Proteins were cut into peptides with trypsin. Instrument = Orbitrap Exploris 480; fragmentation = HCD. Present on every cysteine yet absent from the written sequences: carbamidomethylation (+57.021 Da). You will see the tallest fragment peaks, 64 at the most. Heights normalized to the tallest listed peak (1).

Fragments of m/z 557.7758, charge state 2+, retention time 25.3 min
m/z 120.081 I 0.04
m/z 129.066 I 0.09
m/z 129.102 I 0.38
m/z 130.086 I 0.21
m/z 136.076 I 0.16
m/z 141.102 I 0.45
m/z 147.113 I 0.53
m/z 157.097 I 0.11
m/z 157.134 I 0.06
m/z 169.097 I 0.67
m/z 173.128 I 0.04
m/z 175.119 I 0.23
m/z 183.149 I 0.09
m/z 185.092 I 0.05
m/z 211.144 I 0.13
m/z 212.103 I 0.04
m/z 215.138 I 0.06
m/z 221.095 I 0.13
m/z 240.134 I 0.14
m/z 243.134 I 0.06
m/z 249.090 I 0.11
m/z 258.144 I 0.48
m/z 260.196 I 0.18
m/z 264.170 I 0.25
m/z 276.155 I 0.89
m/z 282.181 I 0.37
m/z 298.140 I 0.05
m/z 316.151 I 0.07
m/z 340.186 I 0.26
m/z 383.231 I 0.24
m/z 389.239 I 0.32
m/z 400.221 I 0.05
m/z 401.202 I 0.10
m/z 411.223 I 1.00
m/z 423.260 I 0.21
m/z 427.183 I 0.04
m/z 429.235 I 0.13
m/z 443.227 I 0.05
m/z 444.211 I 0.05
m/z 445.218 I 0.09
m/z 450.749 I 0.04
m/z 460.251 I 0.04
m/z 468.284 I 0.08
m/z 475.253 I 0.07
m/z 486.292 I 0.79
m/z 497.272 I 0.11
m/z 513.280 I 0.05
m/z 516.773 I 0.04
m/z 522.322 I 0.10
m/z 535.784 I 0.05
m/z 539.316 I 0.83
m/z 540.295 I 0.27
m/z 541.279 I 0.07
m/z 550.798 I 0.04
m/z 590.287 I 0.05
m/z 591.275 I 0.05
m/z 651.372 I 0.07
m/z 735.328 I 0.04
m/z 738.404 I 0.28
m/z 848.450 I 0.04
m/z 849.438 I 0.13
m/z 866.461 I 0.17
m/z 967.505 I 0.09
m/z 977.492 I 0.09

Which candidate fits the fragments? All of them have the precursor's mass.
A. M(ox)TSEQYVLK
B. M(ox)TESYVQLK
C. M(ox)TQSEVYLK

C, M(ox)TQSEVYLK.

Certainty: 99%
Annotation: {"129.102": "y(1)-H2O", "130.086": "y(1)-NH3", "136.076": "imm(Y)", "147.113": "y(1)", "185.092": "b(2)-CH4SO", "221.095": "a(2)", "249.090": "b(2)", "260.196": "y(2)", "298.140": "int. SEV-H2O", "316.151": "int. SEV", "423.260": "y(3)", "444.211": "int. QSEV", "475.253": "y(8)-H2O^2", "522.322": "y(4)", "651.372": "y(5)", "738.404": "y(6)", "848.450": "y(7)-H2O", "849.438": "y(7)-NH3", "866.461": "y(7)", "967.505": "y(8)"}